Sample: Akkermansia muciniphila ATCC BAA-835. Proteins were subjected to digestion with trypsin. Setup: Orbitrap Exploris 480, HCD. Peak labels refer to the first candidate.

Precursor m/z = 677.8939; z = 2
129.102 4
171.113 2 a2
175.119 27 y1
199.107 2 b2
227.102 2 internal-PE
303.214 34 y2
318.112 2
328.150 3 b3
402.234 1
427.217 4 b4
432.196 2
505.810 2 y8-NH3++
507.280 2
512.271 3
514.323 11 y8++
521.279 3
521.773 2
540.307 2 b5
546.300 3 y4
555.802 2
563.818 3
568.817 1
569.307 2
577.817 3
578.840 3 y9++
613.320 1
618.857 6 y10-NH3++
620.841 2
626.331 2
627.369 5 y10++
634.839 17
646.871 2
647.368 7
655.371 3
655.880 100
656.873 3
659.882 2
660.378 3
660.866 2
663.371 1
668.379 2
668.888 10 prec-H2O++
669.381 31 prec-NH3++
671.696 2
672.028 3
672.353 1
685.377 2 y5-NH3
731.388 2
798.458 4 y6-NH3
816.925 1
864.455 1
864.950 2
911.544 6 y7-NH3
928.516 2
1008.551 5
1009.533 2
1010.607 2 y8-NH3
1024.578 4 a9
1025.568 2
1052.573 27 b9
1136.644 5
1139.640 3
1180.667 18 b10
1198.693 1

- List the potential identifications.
  TPEVIIRNEKR 99%

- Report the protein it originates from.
  DNA-directed RNA polymerase subunit beta' (rpoC, B2UQY1), residues 291 to 301.